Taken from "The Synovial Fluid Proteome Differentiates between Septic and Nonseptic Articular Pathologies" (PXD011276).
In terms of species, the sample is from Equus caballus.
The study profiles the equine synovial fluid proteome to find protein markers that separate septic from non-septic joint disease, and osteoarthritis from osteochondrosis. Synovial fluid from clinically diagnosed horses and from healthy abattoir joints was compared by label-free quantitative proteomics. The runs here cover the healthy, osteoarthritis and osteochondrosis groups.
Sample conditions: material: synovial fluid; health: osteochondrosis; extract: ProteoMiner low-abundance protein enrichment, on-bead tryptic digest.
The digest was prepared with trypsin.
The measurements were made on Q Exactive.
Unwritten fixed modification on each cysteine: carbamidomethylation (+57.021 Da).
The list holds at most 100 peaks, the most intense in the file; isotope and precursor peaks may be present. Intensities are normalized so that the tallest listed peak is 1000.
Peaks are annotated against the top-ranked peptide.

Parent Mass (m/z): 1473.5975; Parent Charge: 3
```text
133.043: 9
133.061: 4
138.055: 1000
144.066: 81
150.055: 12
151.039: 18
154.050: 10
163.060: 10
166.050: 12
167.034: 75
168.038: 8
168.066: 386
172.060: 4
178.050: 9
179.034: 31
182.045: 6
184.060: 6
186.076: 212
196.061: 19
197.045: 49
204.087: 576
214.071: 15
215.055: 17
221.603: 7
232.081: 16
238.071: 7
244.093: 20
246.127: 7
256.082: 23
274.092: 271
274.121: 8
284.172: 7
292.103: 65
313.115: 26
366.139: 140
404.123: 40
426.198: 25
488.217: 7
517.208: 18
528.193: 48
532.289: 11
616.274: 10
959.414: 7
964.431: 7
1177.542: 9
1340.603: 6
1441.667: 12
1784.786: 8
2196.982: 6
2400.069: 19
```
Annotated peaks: no ion series assigned
Rank 1: unidentified